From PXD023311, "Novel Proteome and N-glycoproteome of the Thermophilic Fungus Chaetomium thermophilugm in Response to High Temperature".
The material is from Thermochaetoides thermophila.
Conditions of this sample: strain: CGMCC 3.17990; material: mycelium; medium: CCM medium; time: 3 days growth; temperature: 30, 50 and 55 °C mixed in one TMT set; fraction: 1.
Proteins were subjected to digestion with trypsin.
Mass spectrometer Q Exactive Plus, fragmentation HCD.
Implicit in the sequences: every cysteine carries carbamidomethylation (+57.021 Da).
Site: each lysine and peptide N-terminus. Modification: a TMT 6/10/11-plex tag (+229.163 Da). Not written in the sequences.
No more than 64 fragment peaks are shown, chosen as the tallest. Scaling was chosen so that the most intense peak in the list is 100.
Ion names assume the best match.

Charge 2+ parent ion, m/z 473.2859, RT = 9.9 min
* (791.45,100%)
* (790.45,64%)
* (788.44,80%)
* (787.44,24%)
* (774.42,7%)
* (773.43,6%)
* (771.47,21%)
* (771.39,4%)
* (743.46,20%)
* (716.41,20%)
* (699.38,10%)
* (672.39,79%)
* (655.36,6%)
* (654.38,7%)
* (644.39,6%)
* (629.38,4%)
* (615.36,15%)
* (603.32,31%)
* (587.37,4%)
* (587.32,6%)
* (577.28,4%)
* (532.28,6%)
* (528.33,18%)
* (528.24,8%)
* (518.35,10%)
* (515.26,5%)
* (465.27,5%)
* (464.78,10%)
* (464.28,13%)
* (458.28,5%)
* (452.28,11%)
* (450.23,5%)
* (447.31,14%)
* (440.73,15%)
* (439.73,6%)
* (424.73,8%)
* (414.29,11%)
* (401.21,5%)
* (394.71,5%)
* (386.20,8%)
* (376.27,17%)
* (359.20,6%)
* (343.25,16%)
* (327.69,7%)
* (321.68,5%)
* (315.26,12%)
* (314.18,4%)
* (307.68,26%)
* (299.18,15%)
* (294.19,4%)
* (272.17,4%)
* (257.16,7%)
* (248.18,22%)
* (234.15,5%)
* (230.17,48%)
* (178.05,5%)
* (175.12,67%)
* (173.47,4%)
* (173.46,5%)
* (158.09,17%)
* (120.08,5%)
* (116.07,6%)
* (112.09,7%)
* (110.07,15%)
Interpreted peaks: 175.12 y1 +R | 532.28 y5 | 603.32 y6 +A | 343.25 b1 +L | 414.29 b2 +A | 528.33 b3 +N | 615.36 b4 +S | 672.39 b5 +G | 158.09 y1-17 | 257.16 y2-17 | 314.18 y3-17 | 401.21 y4-17 | 515.26 y5-17 | 654.38 b5-18 | 655.36 b5-17 | 315.26 a1 | 587.37 a4 | 644.39 a5 | 464.28 precursor-18^2 | 464.78 precursor-17^2 | 112.09 imm R-17 | 230.17 cleaved tag
Possible sequences:
  LANSGVR | very high, 99%
Mass error: -3.6 ppm; Source protein: AB hydrolase-1 domain-containing protein (CTHT_0000460, G0RXU9); Location: 66-72; Species: Chaetomium thermophilum; Observed mass: 944.557 Da; Order not fixed by the main ion series: none